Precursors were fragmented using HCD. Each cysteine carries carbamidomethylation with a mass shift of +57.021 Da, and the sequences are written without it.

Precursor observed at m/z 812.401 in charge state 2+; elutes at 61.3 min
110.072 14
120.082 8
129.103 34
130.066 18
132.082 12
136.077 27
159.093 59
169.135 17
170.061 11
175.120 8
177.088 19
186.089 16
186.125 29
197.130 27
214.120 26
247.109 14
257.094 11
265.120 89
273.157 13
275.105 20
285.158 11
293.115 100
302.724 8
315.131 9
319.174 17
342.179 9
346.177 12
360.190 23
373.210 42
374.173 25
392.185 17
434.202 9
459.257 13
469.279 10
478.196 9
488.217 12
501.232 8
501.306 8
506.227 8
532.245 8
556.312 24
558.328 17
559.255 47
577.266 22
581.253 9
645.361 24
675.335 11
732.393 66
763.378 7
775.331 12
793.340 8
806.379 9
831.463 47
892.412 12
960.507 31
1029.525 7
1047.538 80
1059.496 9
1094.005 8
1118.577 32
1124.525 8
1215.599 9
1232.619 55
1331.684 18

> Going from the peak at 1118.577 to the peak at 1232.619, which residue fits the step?
The observed gap, 114.042, agrees with the residue mass of asparagine (N), 114.043.

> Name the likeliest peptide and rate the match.
EYVNASEVSSGKPVSA (99%)

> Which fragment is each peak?
177.088 (y2), 373.210 (y4), 501.306 (y5), 558.328 (y6), 645.361 (y7), 732.393 (y8), 831.463 (y9), 960.507 (y10), 1047.538 (y11), 1118.577 (y12), 1232.619 (y13), 1331.684 (y14), 293.115 (b2), 392.185 (b3), 506.227 (b4), 577.266 (b5), 793.340 (b7), 892.412 (b8), 1029.525 (y11-18), 1215.599 (y13-17), 275.105 (b2-18), 374.173 (b3-18), 488.217 (b4-18), 559.255 (b5-18), 775.331 (b7-18), 265.120 (a2), 169.135 (PV-28 internal), 186.089 (NA internal), 186.125 (GK internal), 197.130 (PV internal), 214.120 (VN internal), 273.157 (SGK internal), 285.158 (VNA internal), 360.190 (SSGK internal), 136.077 (imm(Y))

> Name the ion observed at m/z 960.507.
The ion at m/z 960.507 is y10, corresponding to the last 10 residues (EVSSGKPVSA), charge 1+.

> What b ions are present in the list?
b2, b3, b4, b5, b7 and b8.